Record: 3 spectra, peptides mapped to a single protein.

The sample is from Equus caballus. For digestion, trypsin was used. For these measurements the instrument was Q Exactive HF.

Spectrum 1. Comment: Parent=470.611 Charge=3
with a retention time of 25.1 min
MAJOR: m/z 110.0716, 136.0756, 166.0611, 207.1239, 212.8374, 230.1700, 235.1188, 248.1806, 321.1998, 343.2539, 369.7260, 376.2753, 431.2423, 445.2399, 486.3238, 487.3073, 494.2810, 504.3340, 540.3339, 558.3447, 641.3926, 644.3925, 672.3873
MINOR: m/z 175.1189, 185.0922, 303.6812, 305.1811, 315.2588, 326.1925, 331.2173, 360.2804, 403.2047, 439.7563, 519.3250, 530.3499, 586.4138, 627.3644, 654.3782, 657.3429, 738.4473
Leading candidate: (tmt)-LQSNPHQK(tmt)
Confidence in the match: firm
Other contenders: none
What each peak is: {"Imm-H": 110.0716, "internal PH-CO": 207.1239, "whole tag": 230.1700, "internal PH": 235.1188, "a1": 315.2588, "y3(2+)": 321.1998, "b1": 343.2539, "y4(2+)": 369.7260, "y1": 376.2753, "b6-NH3(2+)": 445.2399, "y2-H2O": 486.3238, "y2-NH3": 487.3073, "y2": 504.3340, "a3": 530.3499, "b3-H2O": 540.3339, "b3": 558.3447, "y3": 641.3926, "a4": 644.3925, "b4-H2O": 654.3782, "b4": 672.3873, "y4": 738.4473}

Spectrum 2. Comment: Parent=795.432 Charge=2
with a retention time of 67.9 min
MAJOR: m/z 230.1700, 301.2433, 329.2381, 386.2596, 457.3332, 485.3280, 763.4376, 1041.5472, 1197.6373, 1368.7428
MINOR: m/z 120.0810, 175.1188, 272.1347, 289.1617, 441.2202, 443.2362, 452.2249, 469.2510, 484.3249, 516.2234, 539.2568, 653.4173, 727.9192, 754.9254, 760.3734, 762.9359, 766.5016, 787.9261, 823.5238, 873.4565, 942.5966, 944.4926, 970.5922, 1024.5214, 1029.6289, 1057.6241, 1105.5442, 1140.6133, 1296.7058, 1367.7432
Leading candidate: (tmt)-VGVPALGFSPM(ox)NR
Confidence in the match: firm
Other contenders: none
What each peak is: {"Imm-F": 120.0810, "y1": 175.1188, "whole tag": 230.1700, "y2-NH3": 272.1347, "y2": 289.1617, "a1": 301.2433, "b1": 329.2381, "b2": 386.2596, "a3": 457.3332, "y4-CH4SO": 469.2510, "b3": 485.3280, "y4-NH3": 516.2234, "b5": 653.4173, "y7-CH4SO": 760.3734, "precursor-CH4SO(2+)": 763.4376, "b6": 766.5016, "b7": 823.5238, "y8-CH4SO": 873.4565, "a8": 942.5966, "y9-CH4SO": 944.4926, "b8": 970.5922, "a9": 1029.6289, "y10-CH4SO": 1041.5472, "b9": 1057.6241, "y10": 1105.5442, "y11-CH4SO": 1140.6133, "y12-CH4SO": 1197.6373}

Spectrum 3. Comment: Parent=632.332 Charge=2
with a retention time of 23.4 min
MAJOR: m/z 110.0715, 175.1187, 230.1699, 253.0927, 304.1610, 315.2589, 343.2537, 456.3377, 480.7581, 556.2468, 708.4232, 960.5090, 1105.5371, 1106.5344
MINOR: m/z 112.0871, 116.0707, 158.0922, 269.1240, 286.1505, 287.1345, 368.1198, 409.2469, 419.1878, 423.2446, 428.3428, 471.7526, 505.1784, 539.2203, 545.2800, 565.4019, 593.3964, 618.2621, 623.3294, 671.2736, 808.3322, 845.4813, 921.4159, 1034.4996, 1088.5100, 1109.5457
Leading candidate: (tmt)-LLHDHDER
Confidence in the match: firm
Other contenders: none
What each peak is: {"Imm-H": 110.0715, "Imm-R-NH3": 112.0871, "y1-NH3": 158.0922, "y1": 175.1187, "whole tag": 230.1699, "internal HD": 253.0927, "y2-H2O": 286.1505, "y2-NH3": 287.1345, "y2": 304.1610, "a1": 315.2589, "b1": 343.2537, "internal DHD": 368.1198, "y3": 419.1878, "b5(2+)": 423.2446, "a2": 428.3428, "b2": 456.3377, "b6-H2O(2+)": 471.7526, "b6(2+)": 480.7581, "internal HDHD": 505.1784, "y4-NH3": 539.2203, "b7(2+)": 545.2800, "y4": 556.2468, "a3": 565.4019, "b3": 593.3964, "precursor-H2O(2+)": 623.3294, "y5": 671.2736, "b4": 708.4232, "y6": 808.3322, "b5": 845.4813, "y7": 921.4159, "b6": 960.5090}

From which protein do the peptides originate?
N-acyl-aliphatic-L-amino acid amidohydrolase (ACY1, F6R8T8).

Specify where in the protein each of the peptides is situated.
LQSNPHQK (237-244), VGVPALGFSPMNR (355-367), LLHDHDER (371-378).

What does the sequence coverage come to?
They cover 29 of 408 residues (7%).